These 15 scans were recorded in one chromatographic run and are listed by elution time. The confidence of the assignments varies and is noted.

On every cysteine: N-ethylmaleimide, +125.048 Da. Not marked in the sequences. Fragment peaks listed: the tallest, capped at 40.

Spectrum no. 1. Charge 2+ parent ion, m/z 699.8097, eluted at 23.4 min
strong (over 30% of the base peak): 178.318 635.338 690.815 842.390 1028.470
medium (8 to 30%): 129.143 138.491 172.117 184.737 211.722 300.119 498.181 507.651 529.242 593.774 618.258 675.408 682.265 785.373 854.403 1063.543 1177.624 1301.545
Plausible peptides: {"PDSAWGGSGNSHAR": 0.90}
Modifications: none | Precursor mass error: -1.7 ppm | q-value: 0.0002
Explained peaks:
785.373	y8+
842.390	y9+
1028.470	y10+
593.774	y12++
300.119	b3+
690.815	prec-H2O++

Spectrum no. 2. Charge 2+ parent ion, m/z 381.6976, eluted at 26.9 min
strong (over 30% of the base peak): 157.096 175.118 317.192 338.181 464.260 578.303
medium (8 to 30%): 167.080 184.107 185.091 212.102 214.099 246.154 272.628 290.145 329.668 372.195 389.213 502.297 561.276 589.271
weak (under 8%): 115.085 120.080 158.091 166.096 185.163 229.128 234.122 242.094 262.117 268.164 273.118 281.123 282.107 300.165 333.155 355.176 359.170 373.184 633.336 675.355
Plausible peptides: {"SPNFAAR": 0.99}
Modifications: none | Precursor mass error: -1.8 ppm | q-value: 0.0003
Explained peaks:
175.118	y1+
246.154	y2+
317.192	y3+
464.260	y4+
578.303	y5+
675.355	y6+
338.181	y6++
185.091	b2+
158.091	y1-NH3+
229.128	y2-NH3+
300.165	y3-NH3+
561.276	y5-NH3+
329.668	y6-NH3++
167.080	b2-H2O+
281.123	b3-H2O+
282.107	b3-NH3+
157.096	a2+
373.184	prec-NH3++
184.107	int PN-CO
212.102	int PN
234.122	int NF-CO
262.117	int NF
333.155	int NFA
359.170	int PNF
120.080	imm. F

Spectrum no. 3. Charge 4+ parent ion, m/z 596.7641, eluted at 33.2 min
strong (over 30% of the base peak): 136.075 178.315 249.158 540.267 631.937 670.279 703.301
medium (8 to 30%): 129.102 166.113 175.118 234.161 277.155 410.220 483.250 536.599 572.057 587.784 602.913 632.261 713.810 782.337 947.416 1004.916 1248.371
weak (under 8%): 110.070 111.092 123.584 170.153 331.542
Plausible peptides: {"YIVDSGDAHSNEYTAEADDRR": 0.90}
Modifications: none | Precursor mass error: -1.7 ppm | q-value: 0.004
Explained peaks:
175.118	y1+
166.113	y2++
713.810	y12++
782.337	y13++
947.416	y17++
631.937	y17+++
1004.916	y18++
670.279	y18+++
703.301	y19+++
277.155	b2+
249.158	a2+
110.070	imm. H
136.075	imm. Y

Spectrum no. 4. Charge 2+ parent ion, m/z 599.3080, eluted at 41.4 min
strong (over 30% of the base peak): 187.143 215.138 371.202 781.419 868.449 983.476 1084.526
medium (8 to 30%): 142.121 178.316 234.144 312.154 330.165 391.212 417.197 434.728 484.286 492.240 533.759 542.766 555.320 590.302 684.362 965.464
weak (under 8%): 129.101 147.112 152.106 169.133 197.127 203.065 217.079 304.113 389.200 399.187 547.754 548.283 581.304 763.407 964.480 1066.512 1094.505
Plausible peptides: {"LTDSPEAIHSK": 0.99}
Modifications: none | Precursor mass error: -1.9 ppm | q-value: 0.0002
Explained peaks:
147.112	y1+
234.144	y2+
371.202	y3+
484.286	y4+
555.320	y5+
684.362	y6+
781.419	y7+
391.212	y7++
868.449	y8+
434.728	y8++
983.476	y9+
492.240	y9++
1084.526	y10+
542.766	y10++
215.138	b2+
330.165	b3+
417.197	b4+
129.101	y1-H2O+
763.407	y7-H2O+
965.464	y9-H2O+
1066.512	y10-H2O+
533.759	y10-H2O++
197.127	b2-H2O+
312.154	b3-H2O+
399.187	b4-H2O+
187.143	a2+
389.200	a4+
590.302	prec-H2O++
203.065	int DS
217.079	int TD
304.113	int TDS
548.283	int PEAIH

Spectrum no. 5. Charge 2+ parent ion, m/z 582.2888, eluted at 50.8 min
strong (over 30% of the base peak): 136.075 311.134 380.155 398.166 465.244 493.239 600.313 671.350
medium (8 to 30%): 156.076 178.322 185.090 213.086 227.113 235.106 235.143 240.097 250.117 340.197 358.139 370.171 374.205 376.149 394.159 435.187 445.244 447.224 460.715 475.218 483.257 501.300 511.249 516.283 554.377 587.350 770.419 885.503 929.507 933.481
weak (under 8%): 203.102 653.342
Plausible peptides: {"ETYVAPYLAH": 0.99}
Modifications: none | Precursor mass error: -2.4 ppm | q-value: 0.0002
Explained peaks:
156.076	y1+
227.113	y2+
340.197	y3+
600.313	y5+
671.350	y6+
770.419	y7+
933.481	y8+
394.159	b3+
213.086	b2-H2O+
376.149	b3-H2O+
475.218	b4-H2O+
203.102	a2+
374.205	int PYL
445.244	int APYL
136.075	imm. Y

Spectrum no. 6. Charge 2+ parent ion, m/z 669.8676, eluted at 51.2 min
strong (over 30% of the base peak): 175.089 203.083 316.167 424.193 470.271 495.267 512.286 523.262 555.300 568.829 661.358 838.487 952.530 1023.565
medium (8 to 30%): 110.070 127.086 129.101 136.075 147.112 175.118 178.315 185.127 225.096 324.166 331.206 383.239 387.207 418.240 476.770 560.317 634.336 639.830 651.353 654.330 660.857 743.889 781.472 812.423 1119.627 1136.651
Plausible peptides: {"AMLANGLIHSGVR": 0.99}
Modifications: none | Precursor mass error: -2.3 ppm | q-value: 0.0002
Explained peaks:
175.118	y1+
331.206	y3+
418.240	y4+
555.300	y5+
781.472	y7+
838.487	y8+
952.530	y9+
476.770	y9++
1023.565	y10+
512.286	y10++
1136.651	y11+
568.829	y11++
203.083	b2+
316.167	b3+
387.207	b4+
651.353	y6-NH3+
1119.627	y11-NH3+
560.317	y11-NH3++
654.330	b7-NH3+
175.089	a2+
660.857	prec-H2O++
661.358	prec-NH3++
185.127	int LA
225.096	int HS
110.070	imm. H

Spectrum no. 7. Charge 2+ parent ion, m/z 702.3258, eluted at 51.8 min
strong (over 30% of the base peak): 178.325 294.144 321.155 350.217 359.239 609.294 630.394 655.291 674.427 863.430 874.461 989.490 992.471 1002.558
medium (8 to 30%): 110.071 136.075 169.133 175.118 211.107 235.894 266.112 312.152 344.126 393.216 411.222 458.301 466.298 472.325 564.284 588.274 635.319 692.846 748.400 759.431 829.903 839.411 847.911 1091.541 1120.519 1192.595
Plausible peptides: {"EGPMDDESAIAIR": 0.99}
Modifications: none | Precursor mass error: -2.0 ppm | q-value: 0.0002
Explained peaks:
175.118	y1+
359.239	y3+
472.325	y4+
630.394	y6+
759.431	y7+
874.461	y8+
989.490	y9+
1120.519	y10+
609.294	y11++
266.112	b3-H2O+
344.126	int PMD

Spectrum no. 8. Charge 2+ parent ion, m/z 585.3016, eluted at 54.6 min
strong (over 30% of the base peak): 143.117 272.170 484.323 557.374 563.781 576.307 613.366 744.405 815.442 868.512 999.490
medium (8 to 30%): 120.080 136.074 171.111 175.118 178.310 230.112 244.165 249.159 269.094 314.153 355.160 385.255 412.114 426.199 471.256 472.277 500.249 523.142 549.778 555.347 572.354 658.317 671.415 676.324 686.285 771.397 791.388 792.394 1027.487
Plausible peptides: {"AVSD(-18.01)AMEVIPR": 0.50, "AVS(-18.01)DAMEVIPR": 0.40}
Explained peaks (first sequence):
175.118	y1+
272.170	y2+
385.255	y3+
484.323	y4+
613.366	y5+
744.405	y6+
815.442	y7+
999.490	y9+
500.249	y9++
549.778	y10++
171.111	b2+
355.160	b4+
426.199	b5+
686.285	b7+
143.117	a2+

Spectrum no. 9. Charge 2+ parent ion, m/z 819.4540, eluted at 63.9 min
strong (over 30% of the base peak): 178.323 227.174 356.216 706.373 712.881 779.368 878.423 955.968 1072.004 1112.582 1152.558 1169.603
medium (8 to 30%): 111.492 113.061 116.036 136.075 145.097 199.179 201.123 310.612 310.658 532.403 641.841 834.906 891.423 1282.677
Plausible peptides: {"ILEIGGPNLRPEMAK": 0.90}
Modifications: none | Precursor mass error: -2.2 ppm | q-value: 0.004
Explained peaks:
1112.582	y10+
1169.603	y11+
1282.677	y12+
641.841	y12++
706.373	y13++
227.174	b2+
356.216	b3+
201.123	y2-NH3+
199.179	a2+

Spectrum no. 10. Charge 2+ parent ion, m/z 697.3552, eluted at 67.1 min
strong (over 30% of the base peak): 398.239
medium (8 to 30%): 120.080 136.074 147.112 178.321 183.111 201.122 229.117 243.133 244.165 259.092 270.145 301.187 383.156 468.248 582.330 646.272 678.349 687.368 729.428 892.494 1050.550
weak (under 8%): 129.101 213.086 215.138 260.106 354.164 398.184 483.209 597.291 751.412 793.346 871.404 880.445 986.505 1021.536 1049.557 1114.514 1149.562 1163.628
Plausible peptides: {"EELEYFAIPPGK isolated at M+1": 0.99}
Modifications: none | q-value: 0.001
Explained peaks:
147.112	y1+
301.187	y3+
398.239	y4+
729.428	y7+
892.494	y8+
1021.536	y9+
259.092	b2+
129.101	y1-H2O+
354.164	b3-H2O+
483.209	b4-H2O+
646.272	b5-H2O+
793.346	b6-H2O+
215.138	int EL-CO
243.133	int EL
120.080	imm. F
136.074	imm. Y

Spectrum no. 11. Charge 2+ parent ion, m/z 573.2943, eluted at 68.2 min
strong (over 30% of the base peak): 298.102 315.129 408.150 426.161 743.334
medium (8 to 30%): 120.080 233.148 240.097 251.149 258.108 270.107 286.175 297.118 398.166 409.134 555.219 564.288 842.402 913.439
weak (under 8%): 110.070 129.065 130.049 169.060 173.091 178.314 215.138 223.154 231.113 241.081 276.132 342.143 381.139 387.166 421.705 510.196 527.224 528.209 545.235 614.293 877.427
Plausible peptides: {"HITFDEVATL": 0.99}
Modifications: none | Precursor mass error: -2.1 ppm | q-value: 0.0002
Explained peaks:
233.148	y2+
251.149	b2+
614.293	b5+
743.334	b6+
842.402	b7+
421.705	b7++
913.439	b8+
215.138	y2-H2O+
286.175	y3-H2O+
877.427	y8-H2O+
223.154	a2+
564.288	prec-H2O++
110.070	imm. H
120.080	imm. F

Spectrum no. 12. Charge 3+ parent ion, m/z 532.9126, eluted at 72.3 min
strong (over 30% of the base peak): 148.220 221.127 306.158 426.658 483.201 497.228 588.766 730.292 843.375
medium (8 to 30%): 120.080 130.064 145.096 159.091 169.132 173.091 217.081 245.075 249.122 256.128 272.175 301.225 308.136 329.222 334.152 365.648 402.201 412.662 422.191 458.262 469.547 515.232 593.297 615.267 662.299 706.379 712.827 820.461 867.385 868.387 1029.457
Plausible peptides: {"ATTFFWIDGHDMR": 0.99}
Modifications: none | Precursor mass error: -2.0 ppm | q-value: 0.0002
Explained peaks:
306.158	y2+
615.267	y5+
308.136	y5++
730.292	y6+
365.648	y6++
843.375	y7+
422.191	y7++
1029.457	y8+
515.232	y8++
662.299	y10++
712.827	y11++
173.091	b2+
256.128	b3-H2O+
145.096	a2+
221.127	int TF-CO
249.122	int TF
334.152	int FW
120.080	imm. F
159.091	imm. W

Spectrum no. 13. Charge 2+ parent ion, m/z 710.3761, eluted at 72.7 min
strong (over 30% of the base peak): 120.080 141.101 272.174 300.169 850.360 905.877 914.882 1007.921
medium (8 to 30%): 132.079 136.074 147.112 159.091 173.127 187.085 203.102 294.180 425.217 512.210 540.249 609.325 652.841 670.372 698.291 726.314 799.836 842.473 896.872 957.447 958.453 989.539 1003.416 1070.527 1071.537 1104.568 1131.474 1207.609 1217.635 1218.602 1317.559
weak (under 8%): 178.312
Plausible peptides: {"TTIDFSSTILGHK": 0.85}
Modifications: none | Precursor mass error: -2.0 ppm | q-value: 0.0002
Explained peaks:
147.112	y1+
842.473	y8+
989.539	y9+
1104.568	y10+
1217.635	y11+
609.325	y11++
203.102	b2+
120.080	imm. F

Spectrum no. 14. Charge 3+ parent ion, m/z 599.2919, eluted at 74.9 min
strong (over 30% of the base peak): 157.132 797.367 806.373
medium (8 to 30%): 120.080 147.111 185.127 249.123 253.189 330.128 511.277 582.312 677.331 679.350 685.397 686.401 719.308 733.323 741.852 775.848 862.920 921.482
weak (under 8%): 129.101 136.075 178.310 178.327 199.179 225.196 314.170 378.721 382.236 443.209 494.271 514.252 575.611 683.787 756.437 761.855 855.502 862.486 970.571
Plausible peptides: {"AIEEAINALSEEELVK, carrying a calcium ion in place of two protons (+37.947 Da) at an undetermined site": 0.40}
Explained peaks:
147.111	y1+
677.331	y12++
741.852	y13++
806.373	y14++
862.920	y15++
575.611	y15+++
185.127	b2+
314.170	b3+
443.209	b4+
514.252	b5+
129.101	y1-H2O+
797.367	y14-H2O++
157.132	a2+
330.128	int EEA

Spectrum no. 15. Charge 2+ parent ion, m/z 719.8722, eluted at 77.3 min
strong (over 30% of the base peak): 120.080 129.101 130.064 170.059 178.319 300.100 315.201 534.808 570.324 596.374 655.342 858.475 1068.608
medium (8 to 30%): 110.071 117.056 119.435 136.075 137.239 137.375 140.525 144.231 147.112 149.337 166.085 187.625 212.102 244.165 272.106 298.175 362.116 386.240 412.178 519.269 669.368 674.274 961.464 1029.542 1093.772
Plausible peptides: {"ACAPIDFPIAPAK": 0.99}
Modifications: only the fixed ones | Precursor mass error: -1.9 ppm | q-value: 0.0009
Explained peaks:
147.112	y1+
315.201	y3+
386.240	y4+
596.374	y6+
858.475	y8+
1068.608	y10+
534.808	y10++
570.324	y11++
300.100	b2+
129.101	y1-H2O+
298.175	y3-NH3+
272.106	a2+
120.080	imm. F

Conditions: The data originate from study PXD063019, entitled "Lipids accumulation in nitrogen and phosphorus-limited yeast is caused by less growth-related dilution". Species in the dataset: Yarrowia lipolytica and Rhodotorula toruloides. Proteins were proteolysed with trypsin. The experiment used HCD for fragmentation.